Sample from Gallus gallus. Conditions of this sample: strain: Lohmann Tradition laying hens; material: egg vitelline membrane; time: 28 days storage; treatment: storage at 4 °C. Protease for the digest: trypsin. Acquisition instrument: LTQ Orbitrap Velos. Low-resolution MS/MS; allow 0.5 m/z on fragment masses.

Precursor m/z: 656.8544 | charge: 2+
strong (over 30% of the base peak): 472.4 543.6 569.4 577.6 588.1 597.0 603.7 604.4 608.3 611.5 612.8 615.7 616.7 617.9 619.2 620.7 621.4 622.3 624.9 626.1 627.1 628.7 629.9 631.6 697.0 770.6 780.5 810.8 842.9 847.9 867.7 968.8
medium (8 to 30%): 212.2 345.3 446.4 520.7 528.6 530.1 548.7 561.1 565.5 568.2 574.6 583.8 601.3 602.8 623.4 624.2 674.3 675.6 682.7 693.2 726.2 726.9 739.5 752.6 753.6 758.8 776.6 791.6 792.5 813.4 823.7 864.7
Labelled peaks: 472.4 y4 | 543.6 y5 +A | 810.8 y8 +PGI | 867.7 y9 +G | 968.8 y10 +T | 520.7 y11++ +A | 345.3 b3 +C(+57.02)LA | 446.4 b4 +T | 770.6 b8 | 752.6 b8-H2O | 823.7 b9-H2O
Rank 1: C(+57.02)LATGPGIAPTVR - 98%
Modified residues: carbamidomethylation on C1; Monoisotopic mass: 1311.6969 Da; Precursor mass error: -2.0 ppm; From protein: Filamin B (FLNB, A0A1D5NYG3); Position in protein: 1666-1678; Organism: Gallus gallus